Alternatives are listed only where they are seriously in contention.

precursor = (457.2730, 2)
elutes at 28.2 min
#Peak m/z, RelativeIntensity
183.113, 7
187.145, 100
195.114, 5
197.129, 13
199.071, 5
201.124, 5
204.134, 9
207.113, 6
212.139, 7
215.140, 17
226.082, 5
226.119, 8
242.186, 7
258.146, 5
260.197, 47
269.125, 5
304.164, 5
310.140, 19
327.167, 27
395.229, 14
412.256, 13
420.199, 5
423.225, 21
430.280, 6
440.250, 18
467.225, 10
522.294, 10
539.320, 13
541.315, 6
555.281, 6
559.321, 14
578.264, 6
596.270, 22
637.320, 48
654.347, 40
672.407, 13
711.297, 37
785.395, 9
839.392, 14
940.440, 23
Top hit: (+26)-KGDIVDIK [85%] or other [15%]
Mods: an acetaldehyde adduct on the N-terminus; Theoretical neutral mass: 912.5280 Da; Intensity explained: 42%; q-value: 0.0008; Organism: Homo sapiens
Labelled peaks: 195.114 = b2-NH3, 212.139 = b2, 242.186 = y2-H2O, 260.197 = y2, 310.140 = b3-NH3, 327.167 = b3, 412.256 = a4, 423.225 = b4-NH3, 440.250 = b4, 522.294 = b5-NH3, 539.320 = b5, 637.320 = b6-NH3, 654.347 = b6

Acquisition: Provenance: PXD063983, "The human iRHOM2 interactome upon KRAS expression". The biological source of the sample is Homo sapiens. Protein cleavage by trypsin. Acquisition details: instrument Q Exactive, fragmentation HCD.